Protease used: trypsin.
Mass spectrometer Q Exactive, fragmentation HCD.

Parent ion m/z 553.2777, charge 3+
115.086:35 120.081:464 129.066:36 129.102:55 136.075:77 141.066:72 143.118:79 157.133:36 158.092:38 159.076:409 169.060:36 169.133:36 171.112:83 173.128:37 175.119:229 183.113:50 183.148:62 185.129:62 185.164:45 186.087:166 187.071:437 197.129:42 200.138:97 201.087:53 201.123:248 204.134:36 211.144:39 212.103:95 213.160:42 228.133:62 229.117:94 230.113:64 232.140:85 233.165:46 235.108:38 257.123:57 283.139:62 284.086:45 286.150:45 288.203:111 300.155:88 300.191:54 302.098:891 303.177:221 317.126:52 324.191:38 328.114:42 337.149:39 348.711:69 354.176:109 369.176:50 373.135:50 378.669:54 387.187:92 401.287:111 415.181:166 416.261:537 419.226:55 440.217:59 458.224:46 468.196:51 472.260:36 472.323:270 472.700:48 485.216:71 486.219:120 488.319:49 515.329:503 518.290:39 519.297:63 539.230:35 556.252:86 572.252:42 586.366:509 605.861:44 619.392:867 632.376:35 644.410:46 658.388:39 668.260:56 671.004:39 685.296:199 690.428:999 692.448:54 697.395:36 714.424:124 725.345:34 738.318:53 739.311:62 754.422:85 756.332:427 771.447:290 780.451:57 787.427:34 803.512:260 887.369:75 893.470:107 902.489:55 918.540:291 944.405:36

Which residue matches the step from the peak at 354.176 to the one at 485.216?
The residue matching the gap of 131.040 is methionine (M), residue mass 131.040.

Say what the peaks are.
m/z 158.092: y1-NH3
m/z 175.119: y1
m/z 212.103: b2
m/z 232.140: y2
m/z 257.123: internal-GQA
m/z 283.139: b3
m/z 286.150: y3-NH3
m/z 303.177: y3
m/z 317.126: internal-MGQ
m/z 337.149: b4-NH3
m/z 354.176: b4
m/z 416.261: y4
m/z 485.216: b5
m/z 515.329: y5
m/z 539.230: b6-NH3
m/z 556.252: b6
m/z 586.366: y6
m/z 685.296: b7
m/z 697.395: y7-NH3
m/z 714.424: y7
m/z 738.318: b8-H2O
m/z 739.311: b8-NH3
m/z 754.422: y8-NH3
m/z 756.332: b8
m/z 771.447: y8
m/z 887.369: b9
m/z 902.489: y9

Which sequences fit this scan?
* NPAAMAEAMGQAVIAGR, near certain, 99%
Apparently also in the isolation window: DADLAFALLR [z=2] - b2 187.071, y2 288.203, b3 302.098, y3 401.287, b4 415.181, y4 472.323, b5 486.219, y5 619.392, y6 690.428, y7 803.512, y8 918.540